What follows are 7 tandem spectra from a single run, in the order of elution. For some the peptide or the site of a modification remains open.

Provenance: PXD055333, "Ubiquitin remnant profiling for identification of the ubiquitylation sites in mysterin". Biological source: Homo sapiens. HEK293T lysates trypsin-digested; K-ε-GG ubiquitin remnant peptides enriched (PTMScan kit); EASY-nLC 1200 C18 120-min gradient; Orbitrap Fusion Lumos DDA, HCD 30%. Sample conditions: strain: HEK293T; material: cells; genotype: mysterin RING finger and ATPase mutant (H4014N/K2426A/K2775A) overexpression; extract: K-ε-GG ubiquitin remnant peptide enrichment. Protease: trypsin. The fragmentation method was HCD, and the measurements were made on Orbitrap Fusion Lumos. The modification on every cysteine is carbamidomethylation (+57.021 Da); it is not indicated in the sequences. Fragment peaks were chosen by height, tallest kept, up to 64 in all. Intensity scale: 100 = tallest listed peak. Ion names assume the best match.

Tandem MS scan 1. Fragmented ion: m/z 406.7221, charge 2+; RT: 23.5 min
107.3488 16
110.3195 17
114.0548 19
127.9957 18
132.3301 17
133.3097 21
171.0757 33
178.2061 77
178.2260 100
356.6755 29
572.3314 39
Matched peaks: b1+ (114.0548), b2+ (171.0757)
Putative IDs:
- [+42.0106]-AGAGPK[+114.0429]R (high)
Modified residues: acetylation on the N-terminus and a diglycine remnant of ubiquitin on K6 | Intensity explained: 14% | Bond coverage: 2 of 6 | Precursor neutral mass: 811.430 Da

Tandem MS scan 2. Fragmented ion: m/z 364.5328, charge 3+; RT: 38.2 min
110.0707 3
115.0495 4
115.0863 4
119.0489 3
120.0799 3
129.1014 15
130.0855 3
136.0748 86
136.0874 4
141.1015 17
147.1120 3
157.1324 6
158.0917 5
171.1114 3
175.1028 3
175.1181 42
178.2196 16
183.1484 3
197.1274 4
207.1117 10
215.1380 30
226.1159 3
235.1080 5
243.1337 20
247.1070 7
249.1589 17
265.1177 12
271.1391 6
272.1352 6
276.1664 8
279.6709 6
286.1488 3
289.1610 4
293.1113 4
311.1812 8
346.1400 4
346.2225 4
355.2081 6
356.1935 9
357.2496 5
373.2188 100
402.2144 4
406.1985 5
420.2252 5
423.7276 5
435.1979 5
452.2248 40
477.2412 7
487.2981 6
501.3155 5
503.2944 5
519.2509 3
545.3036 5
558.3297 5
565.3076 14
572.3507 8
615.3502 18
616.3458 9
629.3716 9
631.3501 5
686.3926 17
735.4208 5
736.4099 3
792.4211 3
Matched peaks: y1+ (175.1181), y2+ (276.1664), y3+ (373.2188), y4+ (615.3502), y5+ (686.3926), b2+ (243.1337), b3+ (406.1985), b4+ (477.2412), y1-NH3+ (158.0917), y3-H2O+ (355.2081), y3-NH3+ (356.1935), a2+ (215.1380), internal YA-CO (207.1117), internal YA (235.1080), internal EY-CO (265.1177), internal EY (293.1113), Y immonium (136.0748)
Putative IDs:
- IEYAK[+114.0429]PTR (very high)
Modified residues: a diglycine remnant of ubiquitin on K5 | Intensity explained: 55% | Bond coverage: 6 of 7 | Precursor neutral mass: 1090.577 Da

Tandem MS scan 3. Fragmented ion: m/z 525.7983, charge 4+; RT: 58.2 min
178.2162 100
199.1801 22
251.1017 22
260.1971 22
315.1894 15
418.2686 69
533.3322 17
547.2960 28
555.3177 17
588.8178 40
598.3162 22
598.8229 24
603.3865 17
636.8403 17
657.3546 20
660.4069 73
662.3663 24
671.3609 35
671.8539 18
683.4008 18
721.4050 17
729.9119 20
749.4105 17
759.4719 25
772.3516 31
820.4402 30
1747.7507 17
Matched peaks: y2+ (260.1971), y4+ (418.2686), y5+ (660.4069), y6+ (759.4719), b5+ (555.3177), b6+ (683.4008), b10++ (547.2960), b12++ (671.3609), b11-H2O++ (588.8178)
Putative IDs:
- KPTLDKPSPETFVK[+114.0429]SAIK (high)
Modified residues: a diglycine remnant of ubiquitin on K14 | Intensity explained: 42% | Bond coverage: 7 of 17 | Precursor neutral mass: 2099.164 Da

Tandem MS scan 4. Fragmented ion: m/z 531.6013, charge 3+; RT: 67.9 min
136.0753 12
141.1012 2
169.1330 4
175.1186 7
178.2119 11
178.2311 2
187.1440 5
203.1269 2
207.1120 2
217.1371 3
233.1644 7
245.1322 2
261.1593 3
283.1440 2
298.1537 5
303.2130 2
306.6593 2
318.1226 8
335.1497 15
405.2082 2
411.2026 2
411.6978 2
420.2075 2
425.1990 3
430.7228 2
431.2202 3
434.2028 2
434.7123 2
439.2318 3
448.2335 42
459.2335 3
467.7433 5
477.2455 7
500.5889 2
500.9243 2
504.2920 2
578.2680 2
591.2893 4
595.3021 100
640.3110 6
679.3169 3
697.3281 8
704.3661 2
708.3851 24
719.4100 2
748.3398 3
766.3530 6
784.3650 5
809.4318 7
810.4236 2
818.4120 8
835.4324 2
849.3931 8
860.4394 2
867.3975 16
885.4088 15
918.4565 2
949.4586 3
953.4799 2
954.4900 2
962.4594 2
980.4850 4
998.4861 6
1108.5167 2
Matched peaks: y1+ (175.1186), y2+ (335.1497), y3+ (448.2335), y4+ (595.3021), y4++ (298.1537), y5+ (708.3851), y6+ (809.4318), y8+ (953.4799), b3+ (477.2455), b4+ (640.3110), b5+ (697.3281), b6+ (784.3650), b7+ (885.4088), b8+ (998.4861), y2-NH3+ (318.1226), y4-NH3+ (578.2680), b3-H2O+ (459.2335), b5-H2O+ (679.3169), b6-H2O+ (766.3530), b7-H2O+ (867.3975), b7-H2O++ (434.2028), b8-H2O+ (980.4850), internal LF-CO (233.1644), internal LF (261.1593), Y immonium (136.0753), y8+ isotope (954.4900)
Putative IDs:
- K[+114.0429]SFYGSTLFLCR (very high)
Modified residues: a diglycine remnant of ubiquitin on K1 | Intensity explained: 74% | Bond coverage: 9 of 11 | Precursor neutral mass: 1591.782 Da

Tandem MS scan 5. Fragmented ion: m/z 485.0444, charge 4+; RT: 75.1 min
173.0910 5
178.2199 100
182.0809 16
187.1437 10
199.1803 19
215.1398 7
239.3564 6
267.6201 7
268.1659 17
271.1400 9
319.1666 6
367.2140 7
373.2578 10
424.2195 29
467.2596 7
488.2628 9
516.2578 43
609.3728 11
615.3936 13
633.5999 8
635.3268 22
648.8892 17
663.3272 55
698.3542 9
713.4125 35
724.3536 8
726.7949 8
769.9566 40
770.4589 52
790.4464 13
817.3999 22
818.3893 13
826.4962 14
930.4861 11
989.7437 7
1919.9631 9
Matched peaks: y3+ (373.2578), y4+ (615.3936), y10++ (648.8892), y11++ (713.4125), y12++ (769.9566), y13++ (826.4962), b2+ (173.0910), b3-H2O+ (268.1659), y12++ isotope (770.4589)
Putative IDs:
- ATLLLESRPDLLK[+114.0429]VVR (high)
Modified residues: a diglycine remnant of ubiquitin on K13 | Intensity explained: 30% | Bond coverage: 7 of 15 | Precursor neutral mass: 1936.148 Da

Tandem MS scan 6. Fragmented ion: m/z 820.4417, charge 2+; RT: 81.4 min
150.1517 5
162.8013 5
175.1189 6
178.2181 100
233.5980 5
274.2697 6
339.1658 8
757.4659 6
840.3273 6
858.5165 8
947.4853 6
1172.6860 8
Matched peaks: y1+ (175.1189), y5+ (757.4659), y6+ (858.5165), b3+ (339.1658)
Putative IDs:
- [-17.0265]-QNLESNLTNLIK[+114.0429]R (high)
Modified residues: cyclisation to pyroglutamate on the N-terminus and a diglycine remnant of ubiquitin on K12 | Intensity explained: 17% | Bond coverage: 4 of 12 | Precursor neutral mass: 1638.869 Da

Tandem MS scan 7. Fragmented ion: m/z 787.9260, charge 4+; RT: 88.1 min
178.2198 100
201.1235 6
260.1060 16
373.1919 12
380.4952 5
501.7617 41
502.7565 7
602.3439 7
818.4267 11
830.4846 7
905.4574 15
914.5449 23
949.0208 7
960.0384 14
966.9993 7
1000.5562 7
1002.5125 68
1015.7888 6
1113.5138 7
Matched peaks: y5+ (602.3439), y7+ (818.4267), y8+ (905.4574), y9+ (1002.5125), y9++ (501.7617), b2+ (260.1060), b3+ (373.1919), b16++ (960.0384), b17-H2O++ (1000.5562)
Putative IDs:
- MQIFVKTLTGK[+114.0429]TITLEVEPSDTIENVK (low)
- MQIFVK[+114.0429]TLTGKTITLEVEPSDTIENVK (low)
Precursor neutral mass: 3147.675 Da